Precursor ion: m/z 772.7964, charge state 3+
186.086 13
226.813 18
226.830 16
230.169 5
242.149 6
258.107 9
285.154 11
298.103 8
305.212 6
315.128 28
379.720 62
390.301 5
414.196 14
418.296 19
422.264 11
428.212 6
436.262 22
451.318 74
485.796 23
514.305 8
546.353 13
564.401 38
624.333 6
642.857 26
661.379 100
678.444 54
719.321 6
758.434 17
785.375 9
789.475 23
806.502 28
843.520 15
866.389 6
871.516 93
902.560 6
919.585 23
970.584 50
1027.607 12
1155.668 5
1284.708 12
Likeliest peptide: [+304.2071]-IQDPIVGQEILQNLK[+304.2071]
Confidence in the match: 50%
Not ruled out: [+304.2071]-IQDPLVGQELLQNLK[+304.2071] - 50%
Neutral mass: 2315.367 Da
Labelled peaks, taking the likeliest candidate: GQ internal at 186.086; LQ internal at 242.149; QE internal at 258.107; VGQ internal at 285.154; tag ion at 305.212; GQE internal at 315.128; a1 at 390.301; VGQE internal at 414.196; b1 at 418.296; GQEI internal at 428.212; y1 at 451.318; b2 at 546.353; y2 at 564.401; PIVGQE internal at 624.333; b3 at 661.379; y3 at 678.444; b4 at 758.434; y4-NH3 at 789.475; y4 at 806.502; a5 at 843.520; b5 at 871.516; y5-NH3 at 902.560; y5 at 919.585; b6 at 970.584; b7 at 1027.607; b8 at 1155.668; b9 at 1284.708

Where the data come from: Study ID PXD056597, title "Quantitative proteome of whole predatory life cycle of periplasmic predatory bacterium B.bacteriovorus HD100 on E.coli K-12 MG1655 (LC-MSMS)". The sample comes from Bdellovibrio bacteriovorus HD100. Sample conditions: strain: HD100 and K-12 MG1655; material: cell pellet; genotype: wild type; medium: Ca/HEPES buffer. Enzymatic digestion was performed using trypsin. Instrument used: Orbitrap Fusion Lumos.